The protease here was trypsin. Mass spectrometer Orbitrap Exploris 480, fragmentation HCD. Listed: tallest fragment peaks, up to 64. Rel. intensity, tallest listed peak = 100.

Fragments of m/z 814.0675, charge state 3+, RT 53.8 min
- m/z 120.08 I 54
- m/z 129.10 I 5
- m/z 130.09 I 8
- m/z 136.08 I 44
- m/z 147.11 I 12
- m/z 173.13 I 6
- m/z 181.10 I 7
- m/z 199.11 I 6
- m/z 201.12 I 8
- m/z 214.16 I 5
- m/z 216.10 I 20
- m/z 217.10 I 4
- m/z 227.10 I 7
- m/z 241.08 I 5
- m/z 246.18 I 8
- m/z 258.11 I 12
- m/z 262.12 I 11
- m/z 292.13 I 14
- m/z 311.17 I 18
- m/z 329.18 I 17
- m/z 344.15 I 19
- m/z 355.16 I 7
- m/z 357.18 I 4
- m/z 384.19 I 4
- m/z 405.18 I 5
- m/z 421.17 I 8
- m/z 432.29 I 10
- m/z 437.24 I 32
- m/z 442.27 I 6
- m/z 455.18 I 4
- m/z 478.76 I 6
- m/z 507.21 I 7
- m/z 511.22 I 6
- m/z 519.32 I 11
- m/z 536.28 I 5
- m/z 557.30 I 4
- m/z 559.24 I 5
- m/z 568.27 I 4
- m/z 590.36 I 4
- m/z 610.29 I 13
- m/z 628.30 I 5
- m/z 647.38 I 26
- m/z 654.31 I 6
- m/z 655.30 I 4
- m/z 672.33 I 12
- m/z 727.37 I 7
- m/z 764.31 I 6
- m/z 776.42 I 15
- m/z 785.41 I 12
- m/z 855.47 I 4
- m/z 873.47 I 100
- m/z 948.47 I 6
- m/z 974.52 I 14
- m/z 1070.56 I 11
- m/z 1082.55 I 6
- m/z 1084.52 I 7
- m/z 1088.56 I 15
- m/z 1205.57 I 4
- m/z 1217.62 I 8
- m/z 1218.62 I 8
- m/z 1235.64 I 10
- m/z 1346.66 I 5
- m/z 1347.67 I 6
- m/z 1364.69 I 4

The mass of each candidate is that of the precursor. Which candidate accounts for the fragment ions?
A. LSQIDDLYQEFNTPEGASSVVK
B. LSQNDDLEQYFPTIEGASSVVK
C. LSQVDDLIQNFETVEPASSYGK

Option: A; peptide: LSQIDDLYQEFNTPEGASSVVK. Matches (b and y ions) = 22 for A, 10 for B and 3 for C.

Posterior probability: 99%
Peaks accounted for: 120.08 -> imm F, 129.10 -> y1-H2O, 130.09 -> y1-NH3, 136.08 -> imm Y, 147.11 -> y1, 173.13 -> y3²⁺, 181.10 -> int. TP-H2O, 199.11 -> int. TP, 201.12 -> b2, 216.10 -> int. SQ, 227.10 -> int. PE, 246.18 -> y2, 258.11 -> int. QE, 262.12 -> int. FN, 292.13 -> int. YQ, 311.17 -> b3-H2O, 329.18 -> b3, 344.15 -> int. IDD, 355.16 -> int. PEGA, 357.18 -> int. QID, 405.18 -> int. QEF, 421.17 -> int. YQE, 432.29 -> y4, 437.24 -> y9²⁺, 442.27 -> b4, 478.76 -> y10-H2O²⁺, 507.21 -> int. DDLY, 519.32 -> y5, 536.28 -> y11-NH3²⁺, 557.30 -> b5, 590.36 -> y6, 647.38 -> y7, 654.31 -> b6-H2O, 655.30 -> b6-NH3, 672.33 -> b6, 776.42 -> y8, 785.41 -> b7, 855.47 -> y9-H2O, 873.47 -> y9, 948.47 -> b8, 974.52 -> y10, 1070.56 -> y11-H2O, 1088.56 -> y11, 1205.57 -> b10, 1217.62 -> y12-H2O, 1218.62 -> y12-NH3, 1235.64 -> y12, 1346.66 -> y13-H2O, 1347.67 -> y13-H2O+i, 1364.69 -> y13